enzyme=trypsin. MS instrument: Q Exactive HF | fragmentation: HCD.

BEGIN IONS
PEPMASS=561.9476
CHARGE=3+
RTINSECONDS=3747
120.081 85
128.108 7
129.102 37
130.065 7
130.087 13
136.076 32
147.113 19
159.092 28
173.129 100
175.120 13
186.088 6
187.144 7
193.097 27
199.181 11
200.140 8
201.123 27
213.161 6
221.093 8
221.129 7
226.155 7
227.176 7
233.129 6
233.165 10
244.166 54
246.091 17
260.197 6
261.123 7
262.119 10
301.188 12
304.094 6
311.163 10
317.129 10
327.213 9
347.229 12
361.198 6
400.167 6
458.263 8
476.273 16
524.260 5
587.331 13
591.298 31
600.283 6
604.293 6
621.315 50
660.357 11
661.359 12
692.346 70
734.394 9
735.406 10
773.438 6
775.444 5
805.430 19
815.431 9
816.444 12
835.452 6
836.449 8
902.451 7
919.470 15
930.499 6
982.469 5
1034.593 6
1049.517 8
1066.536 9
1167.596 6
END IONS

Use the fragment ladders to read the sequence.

The uncharged mass of the precursor at m/z 561.9476 (3+) is 1682.821 Da.

y-ion ladder, read starting at the C-terminus, from H2O plus a proton (19.018):
y1 147.113: +128.095 = K
y2 260.197: +113.084 = L/I
y3 347.229: +87.032 = S
y4 476.273: +129.044 = E
y5 591.298: +115.025 = D
y6 692.346: +101.048 = T
y7 805.430: +113.084 = L/I
y8 919.470: +114.040 = N
y9 1066.536: +147.066 = F
y10 1167.596: +101.060 = T
Intact peptide (MH+) less the final y ion: 516.23 = a gap, left open

Partial sequence: <516.23>TFNLTDESLK. I and L are not distinguished.

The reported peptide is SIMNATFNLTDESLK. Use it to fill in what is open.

- SIMNA: calculated 516.237, observed 516.23
The peptide's calculated mass is 1682.819 Da.

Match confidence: near certain, 99%
Fragment matches:
173.129,a2
120.081,F immonium
692.346,y6
129.102,y1-H2O
591.298,y5
201.123,b2
147.113,y1
805.430,y7
246.091,MN internal
476.273,y4
919.470,y8
130.087,y1-NH3
347.229,y3
262.119,FN internal
317.129,MNA internal
1066.536,y9
458.263,y4-H2O
1049.517,y9-NH3
902.451,y8-NH3
186.088,NA internal
260.197,y2
1167.596,y10
600.283,b6-H2O